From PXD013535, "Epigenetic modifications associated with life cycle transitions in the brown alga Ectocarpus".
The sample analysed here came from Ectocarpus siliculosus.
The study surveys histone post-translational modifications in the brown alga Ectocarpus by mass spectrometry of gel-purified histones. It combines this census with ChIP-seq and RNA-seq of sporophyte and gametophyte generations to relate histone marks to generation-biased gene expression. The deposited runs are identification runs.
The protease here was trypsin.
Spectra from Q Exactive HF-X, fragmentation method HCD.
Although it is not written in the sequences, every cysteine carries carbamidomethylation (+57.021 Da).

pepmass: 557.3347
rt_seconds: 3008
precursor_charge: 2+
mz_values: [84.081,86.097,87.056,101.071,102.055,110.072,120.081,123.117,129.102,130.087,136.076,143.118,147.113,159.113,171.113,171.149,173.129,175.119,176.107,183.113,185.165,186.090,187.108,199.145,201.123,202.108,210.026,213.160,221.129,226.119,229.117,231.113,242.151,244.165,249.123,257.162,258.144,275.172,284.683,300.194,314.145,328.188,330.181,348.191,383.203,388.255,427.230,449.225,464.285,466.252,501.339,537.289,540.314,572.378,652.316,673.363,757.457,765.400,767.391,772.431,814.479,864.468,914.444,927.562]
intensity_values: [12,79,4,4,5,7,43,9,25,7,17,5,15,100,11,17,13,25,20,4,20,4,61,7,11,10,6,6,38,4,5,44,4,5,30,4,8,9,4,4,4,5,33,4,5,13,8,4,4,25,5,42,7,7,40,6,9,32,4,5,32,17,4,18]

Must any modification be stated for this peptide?
No reportable modification.

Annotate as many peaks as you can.
84.081 -> immonium K-NH3, 86.097 -> immonium L/I, 101.071 -> immonium Q, 129.102 -> y1-H2O, 130.087 -> y1-NH3, 147.113 -> y1, 159.113 -> a2, 187.108 -> b2, 257.162 -> y2-H2O, 258.144 -> y2-NH3, 275.172 -> y2, 300.194 -> b3, 314.145 -> internal GGQA, 388.255 -> y3, 464.285 -> y9^2+, 501.339 -> y4, 572.378 -> y5, 757.457 -> y7, 814.479 -> y8, 927.562 -> y9

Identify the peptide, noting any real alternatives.
SVLGGQALLQK
How sure: 99%

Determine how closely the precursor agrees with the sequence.
A theoretical m/z of 557.3350 puts the error at -0.5 ppm.

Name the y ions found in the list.
y1, y2, y3, y4, y5, y7, y8 and y9.